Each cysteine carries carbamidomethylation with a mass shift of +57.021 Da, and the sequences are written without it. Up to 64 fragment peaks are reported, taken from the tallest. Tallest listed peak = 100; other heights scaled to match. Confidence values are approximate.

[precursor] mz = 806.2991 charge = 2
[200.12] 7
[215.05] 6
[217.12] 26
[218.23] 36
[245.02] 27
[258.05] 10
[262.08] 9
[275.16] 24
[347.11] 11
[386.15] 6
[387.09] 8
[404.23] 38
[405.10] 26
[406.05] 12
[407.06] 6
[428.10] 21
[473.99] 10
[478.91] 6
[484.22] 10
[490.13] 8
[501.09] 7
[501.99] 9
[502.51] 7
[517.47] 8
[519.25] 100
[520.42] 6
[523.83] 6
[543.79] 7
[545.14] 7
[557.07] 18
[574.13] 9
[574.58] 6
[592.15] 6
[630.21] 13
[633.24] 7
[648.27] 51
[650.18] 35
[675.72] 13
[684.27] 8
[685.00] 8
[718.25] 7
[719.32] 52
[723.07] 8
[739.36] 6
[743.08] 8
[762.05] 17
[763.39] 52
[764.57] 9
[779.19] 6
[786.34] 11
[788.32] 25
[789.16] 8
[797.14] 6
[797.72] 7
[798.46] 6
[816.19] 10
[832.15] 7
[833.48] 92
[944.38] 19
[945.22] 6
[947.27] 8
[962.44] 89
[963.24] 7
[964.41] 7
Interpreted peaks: {"200.12": "y2-H2O", "217.12": "a2", "218.23": "y2", "245.02": "b2", "347.11": "y3", "386.15": "y4-H2O", "387.09": "b3-H2O", "404.23": "y4", "405.10": "b3", "501.09": "b4-H2O", "519.25": "y5", "520.42": "y5 iso1", "630.21": "y6-H2O", "633.24": "b5-NH3", "648.27": "y6", "650.18": "b5", "684.27": "y12++", "719.32": "y7", "779.19": "b6", "833.48": "y8", "944.38": "y9-H2O", "945.22": "y9-H2O iso1", "947.27": "b8-NH3", "962.44": "y9", "964.41": "b8"}
Sequence: DECNMENAEN[Deamidated]GEAK
ID confidence: near certain
Calculated mass: 1610.5825 Da
Matched intensity: 62%
Observed mass: 1610.584 Da
Order not fixed by the main ion series: D1-E2, N4-M5, A13-K14

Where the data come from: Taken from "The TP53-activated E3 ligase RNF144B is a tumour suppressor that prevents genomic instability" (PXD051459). Organism of origin: Mus musculus. The sample: material: oncogene-expressing (E1A, HRas G12V) mouse embryonic fibroblasts; genotype: Rnf144b knockdown (shRNA); medium: DMEM with 10% FBS. Protein cleavage by trypsin. The measurements used Orbitrap Eclipse as the mass spectrometer and HCD for fragmentation. Fragment m/z values are accurate only to about 0.5.